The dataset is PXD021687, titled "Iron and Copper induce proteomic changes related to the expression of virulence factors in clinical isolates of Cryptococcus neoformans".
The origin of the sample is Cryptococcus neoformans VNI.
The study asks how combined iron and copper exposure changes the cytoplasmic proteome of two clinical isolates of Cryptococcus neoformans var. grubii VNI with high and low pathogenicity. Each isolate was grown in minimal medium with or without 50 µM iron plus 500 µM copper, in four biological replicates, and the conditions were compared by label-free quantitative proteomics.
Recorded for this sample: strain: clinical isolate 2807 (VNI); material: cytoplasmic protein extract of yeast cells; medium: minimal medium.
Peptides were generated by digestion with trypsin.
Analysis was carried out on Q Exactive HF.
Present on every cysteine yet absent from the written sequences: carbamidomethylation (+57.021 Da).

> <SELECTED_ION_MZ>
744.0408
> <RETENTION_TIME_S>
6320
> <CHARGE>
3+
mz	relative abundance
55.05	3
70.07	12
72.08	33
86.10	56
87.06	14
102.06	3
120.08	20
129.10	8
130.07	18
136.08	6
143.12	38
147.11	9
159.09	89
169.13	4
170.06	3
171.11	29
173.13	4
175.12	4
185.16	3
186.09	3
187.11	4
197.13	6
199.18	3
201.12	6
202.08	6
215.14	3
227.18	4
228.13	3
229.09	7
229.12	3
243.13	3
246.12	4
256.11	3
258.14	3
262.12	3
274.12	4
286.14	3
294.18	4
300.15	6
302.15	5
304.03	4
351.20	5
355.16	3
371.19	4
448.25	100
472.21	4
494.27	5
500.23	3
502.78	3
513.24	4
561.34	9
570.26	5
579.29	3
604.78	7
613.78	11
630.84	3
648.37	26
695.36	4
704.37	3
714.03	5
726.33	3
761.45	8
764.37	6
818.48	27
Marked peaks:
immonium P 70.07
immonium V 72.08
immonium L/I 86.10
immonium N 87.06
immonium E 102.06
immonium F 120.08
y1-H2O 129.10
a2 143.12
y1 147.11
immonium W 159.09
b2 171.11
int(LS-CO) 173.13
int(NA) 186.09
int(LS) 201.12
int(NS) 202.08
int(NN) 229.09
int(VE) 229.12
int(SW-CO) 246.12
int(SW-H2O) 256.11
int(GLS) 258.14
int(FN) 262.12
int(SW) 274.12
y2 294.18
b3 300.15
int(PGF) 302.15
y3 351.20
b4 371.19
y4 448.25
y9-NH3++ 494.27
y9++ 502.78
b10++ 513.24
y5 561.34
b11++ 570.26
b6 579.29
b12-H2O++ 604.78
b12++ 613.78
y6 648.37
b14-H2O++ 726.33
y7 761.45
b8 764.37
y8 818.48
Leading candidate: AVEAAHNAFNNSWGLSIPGFK
Confidence: confident, 99%
Other possibilities: -
Calculated mass: 2229.0967 Da | Precursor mass error: +1.7 ppm | Matched intensity: 86% | Protein: Aldehyde dehydrogenase (NAD ) (CNAG_06628, J9VNW2) | Position in protein: 66-86 | Protein's organism: Cryptococcus neoformans | Observed mass: 2229.101 Da | Residues whose order the peaks leave open: A1-V2, A5-H6, N7-A8, F9-N10